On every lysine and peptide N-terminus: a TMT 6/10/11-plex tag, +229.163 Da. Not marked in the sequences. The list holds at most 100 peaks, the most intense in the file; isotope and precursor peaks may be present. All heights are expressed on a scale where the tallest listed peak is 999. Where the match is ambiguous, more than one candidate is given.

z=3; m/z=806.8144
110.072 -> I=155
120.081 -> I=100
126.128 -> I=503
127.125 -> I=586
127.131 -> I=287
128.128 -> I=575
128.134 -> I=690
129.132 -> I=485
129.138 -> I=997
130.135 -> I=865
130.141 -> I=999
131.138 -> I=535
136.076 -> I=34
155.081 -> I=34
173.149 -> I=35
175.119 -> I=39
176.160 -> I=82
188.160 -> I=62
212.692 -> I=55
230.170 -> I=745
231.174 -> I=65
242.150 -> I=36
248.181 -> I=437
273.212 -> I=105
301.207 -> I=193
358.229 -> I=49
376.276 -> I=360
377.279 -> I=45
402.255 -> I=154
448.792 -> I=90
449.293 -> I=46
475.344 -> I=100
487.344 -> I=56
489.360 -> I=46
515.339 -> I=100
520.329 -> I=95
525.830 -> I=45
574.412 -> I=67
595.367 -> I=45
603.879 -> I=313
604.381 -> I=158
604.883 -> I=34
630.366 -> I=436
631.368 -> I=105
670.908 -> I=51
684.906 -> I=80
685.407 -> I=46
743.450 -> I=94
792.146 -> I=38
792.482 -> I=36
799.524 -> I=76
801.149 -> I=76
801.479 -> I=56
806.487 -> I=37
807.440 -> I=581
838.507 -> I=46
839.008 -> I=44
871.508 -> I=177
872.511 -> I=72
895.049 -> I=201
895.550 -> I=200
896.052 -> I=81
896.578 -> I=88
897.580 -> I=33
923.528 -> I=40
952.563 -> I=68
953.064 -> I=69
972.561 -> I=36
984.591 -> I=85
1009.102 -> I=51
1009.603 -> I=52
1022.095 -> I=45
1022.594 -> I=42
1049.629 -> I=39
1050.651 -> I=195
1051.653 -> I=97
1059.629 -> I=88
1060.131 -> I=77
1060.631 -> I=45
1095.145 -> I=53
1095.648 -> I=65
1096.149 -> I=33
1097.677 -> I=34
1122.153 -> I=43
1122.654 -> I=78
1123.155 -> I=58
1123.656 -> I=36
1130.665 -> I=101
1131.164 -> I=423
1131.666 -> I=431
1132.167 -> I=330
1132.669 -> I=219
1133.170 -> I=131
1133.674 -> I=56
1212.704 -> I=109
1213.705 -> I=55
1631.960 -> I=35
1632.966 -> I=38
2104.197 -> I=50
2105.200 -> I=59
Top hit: ATIDIQIIDRPGPPQVVK - 0.99
Modifications: only the fixed ones
Share of listed intensity explained: 74%
Protein: Myosin-binding protein C, slow-type (MYBPC1, A0A3Q2L3W6)
Protein's organism: Equus caballus
Observed mass: 2417.421 Da
Residues whose order the peaks leave open: P11-G12, P14-Q15
Assignments: 130.14 is reporter | 129.14 is reporter | 130.14 is reporter | 230.17 is whole tag | 128.13 is reporter | 127.13 is reporter | 128.13 is reporter | 131.14 is reporter | 126.13 is reporter | 129.13 is reporter | 630.37 is b4 | 376.28 is y1 | 603.88 is y9^2+ | 127.13 is reporter | 895.05 is y14^2+ | 895.55 is y14^2+ isotope | 1050.65 is y8 | 301.21 is b1 | 871.51 is b6 | 604.38 is y9^2+ isotope | 402.26 is b2 | 1212.70 is b9 | 273.21 is a1 | 631.37 is b4 isotope | 475.34 is y2 | 515.34 is b3 | 1051.65 is y8 isotope | 743.45 is b5 | 448.79 is y6^2+ | 896.58 is y6 | 1059.63 is y17^2+ | 984.59 is b7 | 896.05 is y14^2+ 2nd isotope | 684.91 is b10^2+ | 1060.13 is y17^2+ isotope | 801.15 is parent-NH3^3+ | 799.52 is y5 | 872.51 is b6 isotope | 953.06 is y15^2+ isotope | 952.56 is y15^2+ | 574.41 is y3 | 231.17 is whole tag isotope | 487.34 is a3 | 801.48 is parent-NH3^3+ isotope | 1213.71 is b9 isotope | 1009.60 is y16^2+ isotope | 1009.10 is y16^2+ | 449.29 is y6^2+ isotope | 838.51 is y13^2+ | 685.41 is b10^2+ isotope | 377.28 is y1 isotope | 525.83 is y8^2+ | 1060.63 is y17^2+ 2nd isotope | 1022.10 is b17^2+ | 595.37 is y9-NH3^2+ | 839.01 is y13^2+ isotope | 1022.59 is b17^2+ isotope | 242.15 is internal IQ | 972.56 is b16^2+ | 1097.68 is b8 | 155.08 is internal PG | 604.88 is y9^2+ 2nd isotope | 897.58 is y6 isotope

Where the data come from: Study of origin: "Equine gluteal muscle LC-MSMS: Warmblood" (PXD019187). Sample: Equus caballus. Sample conditions: strain: Warmblood; material: gluteus medius muscle; mixed groups: myofibrillar myopathy and control horses in one TMT10 set; extract: RIPA buffer protein extract, tryptic peptides. Protease used: trypsin. Mass spectrometer: Q Exactive HF.